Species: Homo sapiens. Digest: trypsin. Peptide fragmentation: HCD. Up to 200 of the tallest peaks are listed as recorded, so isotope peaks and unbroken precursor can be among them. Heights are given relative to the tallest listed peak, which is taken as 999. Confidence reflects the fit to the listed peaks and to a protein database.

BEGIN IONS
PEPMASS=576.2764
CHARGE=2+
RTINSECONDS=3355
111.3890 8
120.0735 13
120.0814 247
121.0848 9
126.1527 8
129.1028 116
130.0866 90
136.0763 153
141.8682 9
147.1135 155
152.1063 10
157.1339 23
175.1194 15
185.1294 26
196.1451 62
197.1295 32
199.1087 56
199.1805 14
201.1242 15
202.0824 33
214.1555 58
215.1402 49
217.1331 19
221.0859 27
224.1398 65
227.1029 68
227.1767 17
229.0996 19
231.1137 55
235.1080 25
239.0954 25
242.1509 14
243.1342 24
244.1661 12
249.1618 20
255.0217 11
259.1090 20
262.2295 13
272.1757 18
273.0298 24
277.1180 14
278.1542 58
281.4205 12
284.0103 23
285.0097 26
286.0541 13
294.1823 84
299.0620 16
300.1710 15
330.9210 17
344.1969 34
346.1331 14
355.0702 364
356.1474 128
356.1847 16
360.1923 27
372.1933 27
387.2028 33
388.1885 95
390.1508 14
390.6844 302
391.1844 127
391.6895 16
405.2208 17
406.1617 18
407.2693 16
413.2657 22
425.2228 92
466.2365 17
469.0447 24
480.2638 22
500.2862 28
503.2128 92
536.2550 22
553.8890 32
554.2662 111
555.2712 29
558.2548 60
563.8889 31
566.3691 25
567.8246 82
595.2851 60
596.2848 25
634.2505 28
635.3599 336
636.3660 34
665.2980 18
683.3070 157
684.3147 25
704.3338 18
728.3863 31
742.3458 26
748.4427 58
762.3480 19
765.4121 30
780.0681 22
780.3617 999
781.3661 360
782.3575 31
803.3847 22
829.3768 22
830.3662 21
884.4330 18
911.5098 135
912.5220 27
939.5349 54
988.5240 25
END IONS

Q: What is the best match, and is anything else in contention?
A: (-17.03)-QFLPEEFMK, 0.99

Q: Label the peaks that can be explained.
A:
| m/z | ion |
|---|---|
| 780.3617 | y6+ |
| 781.3661 | y6+ M+1 |
| 390.6844 | y6++ |
| 120.0814 | Imm-F |
| 683.3070 | y5+ |
| 147.1135 | y1+ |
| 356.1474 | internal PEE |
| 391.1844 | y6++ M+1 |
| 129.1028 | y1-H2O+ |
| 554.2662 | y4+ |
| 503.2128 | internal PEEF |
| 425.2228 | y3+ |
| 130.0866 | y1-NH3+ |
| 227.1029 | internal PE |
| 278.1542 | y2+ |
| 199.1087 | internal PE-CO |
| 231.1137 | a2+ |
| 344.1969 | a3+ |
| 555.2712 | y4+ M+1 |
| 372.1933 | b3+ |
| 684.3147 | y5+ M+1 |
| 536.2550 | y4-H2O+ |
| 259.1090 | b2+ |
| 762.3480 | y6-H2O+ |
| 406.1617 | internal EEF |
| 665.2980 | y5-H2O+ |
| 391.6895 | y6++ M+2 |
| 277.1180 | internal EF |
| 121.0848 | Imm-F M+1 |

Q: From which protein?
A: Protein DENND6A (DENND6A, Q8IWF6), residues 476 to 484.

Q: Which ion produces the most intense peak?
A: Identity of m/z 780.3617: y6+ - the last 6 residues (PEEFMK), charge 1+.

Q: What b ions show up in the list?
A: b2 and b3.